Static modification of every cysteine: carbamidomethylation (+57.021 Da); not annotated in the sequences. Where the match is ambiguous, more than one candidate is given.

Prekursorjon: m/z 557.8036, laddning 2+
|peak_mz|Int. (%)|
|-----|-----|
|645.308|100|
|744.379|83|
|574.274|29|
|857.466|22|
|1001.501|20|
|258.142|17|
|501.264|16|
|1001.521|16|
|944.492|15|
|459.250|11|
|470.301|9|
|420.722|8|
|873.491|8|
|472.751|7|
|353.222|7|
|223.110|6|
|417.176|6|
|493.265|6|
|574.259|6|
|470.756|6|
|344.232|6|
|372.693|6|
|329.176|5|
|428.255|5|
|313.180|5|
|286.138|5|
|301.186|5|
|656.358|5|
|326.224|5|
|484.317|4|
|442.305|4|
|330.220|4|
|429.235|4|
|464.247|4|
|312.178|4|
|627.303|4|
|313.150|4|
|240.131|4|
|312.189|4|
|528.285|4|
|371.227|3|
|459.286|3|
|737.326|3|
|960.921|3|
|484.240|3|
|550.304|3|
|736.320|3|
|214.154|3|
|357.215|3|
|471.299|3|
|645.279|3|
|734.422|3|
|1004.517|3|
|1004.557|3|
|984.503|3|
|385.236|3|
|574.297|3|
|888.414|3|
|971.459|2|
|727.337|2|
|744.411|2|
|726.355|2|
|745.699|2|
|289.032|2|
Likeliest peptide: IGSLVADFHR
Confidence in the match: confident
PTMs: none; Formula: C50H79N15O14; Theoretical neutral mass: 1113.5931 Da; Mass error: -0.4 ppm; Backbone bonds with an ion: 9 of 9; Protein match: Fructose-1,6-bisphosphatase class 1 (fbp, A5FMJ5); Location: 245-254; Organism: Flavobacterium johnsoniae; Observed mass: 1113.593 Da; Cleavage: one end was not made by the enzyme
Peaks accounted for:
240.13,b3-H2O
258.14,b3
286.14,internal-VAD
312.18,y2
353.22,b4-H2O
357.22,internal-GSLV
371.23,b4
372.69,y6²⁺
420.72,y7-NH3²⁺
429.24,y7²⁺
442.31,a5
459.25,y3
470.30,b5
470.76,b9²⁺
472.75,y8²⁺
501.26,y9²⁺
574.27,y4
627.30,y5-H2O
645.31,y5
656.36,b7
726.36,y6-H2O
744.38,y6
857.47,y7
944.49,y8
984.50,y9-NH3
1001.52,y9

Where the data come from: Species sampled: Flavobacterium johnsoniae. Recorded for this sample: medium: CYE medium. Enzyme used for proteolysis: trypsin. Measurements were performed with timsTOF Pro as the instrument.